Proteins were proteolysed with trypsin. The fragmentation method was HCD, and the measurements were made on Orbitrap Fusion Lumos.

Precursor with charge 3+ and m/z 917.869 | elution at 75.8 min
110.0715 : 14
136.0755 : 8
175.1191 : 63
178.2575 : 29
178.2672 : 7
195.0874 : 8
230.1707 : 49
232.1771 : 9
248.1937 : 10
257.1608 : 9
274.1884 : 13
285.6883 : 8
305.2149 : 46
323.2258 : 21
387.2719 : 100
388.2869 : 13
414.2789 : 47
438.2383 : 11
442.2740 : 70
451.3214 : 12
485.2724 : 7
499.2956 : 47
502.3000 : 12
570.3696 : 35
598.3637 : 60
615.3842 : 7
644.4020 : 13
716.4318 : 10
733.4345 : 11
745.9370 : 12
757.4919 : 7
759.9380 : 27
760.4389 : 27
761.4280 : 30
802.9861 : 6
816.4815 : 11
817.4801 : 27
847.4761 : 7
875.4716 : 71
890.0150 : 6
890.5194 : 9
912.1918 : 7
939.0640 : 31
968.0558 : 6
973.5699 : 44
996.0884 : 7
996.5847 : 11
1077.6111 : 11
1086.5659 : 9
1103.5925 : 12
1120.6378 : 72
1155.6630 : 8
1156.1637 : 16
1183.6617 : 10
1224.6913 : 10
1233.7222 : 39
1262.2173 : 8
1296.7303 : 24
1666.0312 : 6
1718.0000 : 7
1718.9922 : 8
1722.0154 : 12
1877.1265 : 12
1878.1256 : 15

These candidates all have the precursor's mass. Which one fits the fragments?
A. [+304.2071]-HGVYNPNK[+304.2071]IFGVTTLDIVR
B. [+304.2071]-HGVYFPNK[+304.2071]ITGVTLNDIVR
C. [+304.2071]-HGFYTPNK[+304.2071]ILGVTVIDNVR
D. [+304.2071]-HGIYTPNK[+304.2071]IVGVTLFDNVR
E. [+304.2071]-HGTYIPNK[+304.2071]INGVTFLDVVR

A fits best. Matched ions (b and y): 27 for A, 11 for B, 6 for C, 7 for D and 7 for E.

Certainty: 0.99
Interpreted peaks: 175.1191: y1+ | 274.1884: y2+ | 387.2719: y3+ | 502.3000: y4+ | 615.3842: y5+ | 716.4318: y6+ | 817.4801: y7+ | 973.5699: y9+ | 1120.6378: y10+ | 1233.7222: y11+ | 1666.0312: y12+ | 1877.1265: y14+ | 939.0640: y14++ | 996.0884: y15++ | 1077.6111: y16++ | 1155.6630: y18++ | 442.2740: b1+ | 499.2956: b2+ | 598.3637: b3+ | 761.4280: b4+ | 875.4716: b5+ | 438.2383: b5++ | 1086.5659: b7+ | 759.9380: b8++ | 816.4815: b9++ | 890.0150: b10++ | 968.0558: b12++ | 257.1608: y2-NH3+ | 485.2724: y4-NH3+ | 414.2789: a1+ | 570.3696: a3+ | 733.4345: a4+ | 847.4761: a5+ | 912.1918: prec-NH3+++ | 644.4020: int. PNK[+304.2071] | 757.4919: int. PNK[+304.2071]I | 110.0715: immonium H | 136.0755: immonium Y | 305.2149: cleaved tag | 760.4389: b8++ isotope | 890.5194: b10++ isotope | 996.5847: y15++ isotope | 1156.1637: y18++ isotope | 1878.1256: y14+ isotope